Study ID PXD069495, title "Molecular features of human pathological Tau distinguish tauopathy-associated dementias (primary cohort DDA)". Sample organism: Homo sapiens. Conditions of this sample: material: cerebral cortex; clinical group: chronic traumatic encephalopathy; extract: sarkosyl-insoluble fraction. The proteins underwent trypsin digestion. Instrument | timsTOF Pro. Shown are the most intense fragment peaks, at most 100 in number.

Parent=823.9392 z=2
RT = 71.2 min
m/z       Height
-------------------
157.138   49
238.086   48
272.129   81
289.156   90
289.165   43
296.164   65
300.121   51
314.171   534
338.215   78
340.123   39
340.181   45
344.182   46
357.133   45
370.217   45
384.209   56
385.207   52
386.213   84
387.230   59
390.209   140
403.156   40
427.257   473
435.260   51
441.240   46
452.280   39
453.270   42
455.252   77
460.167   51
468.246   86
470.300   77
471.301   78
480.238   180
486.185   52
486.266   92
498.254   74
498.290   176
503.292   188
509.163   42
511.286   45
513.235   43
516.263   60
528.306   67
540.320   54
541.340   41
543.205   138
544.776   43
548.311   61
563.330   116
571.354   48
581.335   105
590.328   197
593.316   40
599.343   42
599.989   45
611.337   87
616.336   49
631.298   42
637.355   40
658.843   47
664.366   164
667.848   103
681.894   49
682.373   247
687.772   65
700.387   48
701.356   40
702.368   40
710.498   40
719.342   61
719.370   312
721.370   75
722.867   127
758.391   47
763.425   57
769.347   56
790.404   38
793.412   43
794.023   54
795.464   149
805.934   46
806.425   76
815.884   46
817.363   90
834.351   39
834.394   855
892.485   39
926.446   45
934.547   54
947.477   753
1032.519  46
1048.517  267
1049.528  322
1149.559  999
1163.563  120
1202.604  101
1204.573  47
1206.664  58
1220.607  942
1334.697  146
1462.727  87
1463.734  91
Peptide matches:
* AIELATTLDESLTNR - 99%
Modified residues: none | Elemental formula: C69H119N19O27 | Calculated mass: 1645.8523 Da | Mass error: +7.0 ppm | Share of listed intensity explained: 64% | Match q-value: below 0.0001 | Protein: N-alpha-acetyltransferase 15, NatA auxiliary subunit (NAA15, Q9BXJ9) | Location: 783-797 | Precursor neutral mass: 1645.864 Da
Marked peaks:
ion	m/z
y10	1149.559
y11	1220.607
y7	834.394
y8	947.477
b3	314.171
b4	427.257
y9+i	1049.528
y6	719.370
y9	1048.517
b7-H2O	682.373
y5	590.328
y4	503.292
b5	498.290
b8-H2O	795.464
y3	390.209
y13-H2O^2	722.867
b6-H2O	581.335
y11-H2O	1202.604
y4-NH3	486.266
y13+i	1463.734
y7-NH3	817.363
y13	1462.727
a5	470.300
b3-H2O	296.164
y9-NH3^2	516.263
b7	700.387
y12-NH3^2	658.843
y2	289.165
b6	599.343
y6-H2O	701.356